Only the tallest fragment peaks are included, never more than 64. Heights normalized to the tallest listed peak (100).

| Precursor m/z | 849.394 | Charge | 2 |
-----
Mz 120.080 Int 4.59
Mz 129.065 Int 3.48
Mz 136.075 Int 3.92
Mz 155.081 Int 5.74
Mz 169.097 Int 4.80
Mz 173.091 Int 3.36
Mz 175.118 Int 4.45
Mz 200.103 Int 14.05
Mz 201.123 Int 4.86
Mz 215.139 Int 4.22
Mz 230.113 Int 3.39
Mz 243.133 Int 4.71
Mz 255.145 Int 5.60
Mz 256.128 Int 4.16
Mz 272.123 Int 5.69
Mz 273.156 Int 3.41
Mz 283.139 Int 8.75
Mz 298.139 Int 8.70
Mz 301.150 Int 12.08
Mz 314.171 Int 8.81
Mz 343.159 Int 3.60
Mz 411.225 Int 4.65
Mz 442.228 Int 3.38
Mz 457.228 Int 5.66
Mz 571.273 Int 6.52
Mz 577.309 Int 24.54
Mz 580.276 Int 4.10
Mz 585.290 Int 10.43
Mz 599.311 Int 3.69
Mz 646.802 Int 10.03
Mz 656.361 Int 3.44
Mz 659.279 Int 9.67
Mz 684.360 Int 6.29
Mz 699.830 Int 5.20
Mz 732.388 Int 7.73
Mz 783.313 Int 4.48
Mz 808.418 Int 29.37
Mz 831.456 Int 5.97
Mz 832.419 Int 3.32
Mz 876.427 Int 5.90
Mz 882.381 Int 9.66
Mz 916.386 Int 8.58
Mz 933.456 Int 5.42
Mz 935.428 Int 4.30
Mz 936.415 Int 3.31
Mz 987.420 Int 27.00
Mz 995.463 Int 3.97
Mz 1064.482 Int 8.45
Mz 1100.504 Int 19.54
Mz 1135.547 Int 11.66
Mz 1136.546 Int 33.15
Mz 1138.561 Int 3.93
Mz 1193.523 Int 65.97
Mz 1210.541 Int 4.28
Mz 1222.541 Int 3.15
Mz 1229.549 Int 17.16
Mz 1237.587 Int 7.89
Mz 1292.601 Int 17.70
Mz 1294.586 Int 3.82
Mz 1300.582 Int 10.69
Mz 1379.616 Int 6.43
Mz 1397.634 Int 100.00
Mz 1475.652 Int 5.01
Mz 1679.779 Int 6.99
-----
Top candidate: AGATPAEIAEQHGMEVS (very high)
Monoisotopic mass: 1696.7726 Da
Backbone bonds with an ion: 9 of 16
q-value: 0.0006
Neutral mass: 1696.773 Da
Peptide ends: one end was not made by the enzyme
Residues whose order the peaks leave open: A1-G2, E10-Q11, H12-S17
Peak identities: 659.279 y(6), 916.386 y(8), 987.420 y(9), 1100.504 y(10), 1229.549 y(11), 1300.582 y(12), 1397.634 y(13), 129.065 b(2), 200.103 b(3), 301.150 b(4), 1379.616 y(13)-H2O, 283.139 b(4)-H2O, 580.276 b(7)-H2O, 1475.652 b(15)-H2O, 273.156 a(4), 230.113 internal-GAT, 298.139 internal-PAE, 314.171 internal-AEI, 411.225 internal-PAEI, 442.228 internal-IAEQ

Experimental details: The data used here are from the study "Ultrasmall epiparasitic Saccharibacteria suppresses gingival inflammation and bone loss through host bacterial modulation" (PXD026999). Species of origin: Schaalia odontolytica. Enzyme: trypsin. Instrument for these spectra: Orbitrap Fusion.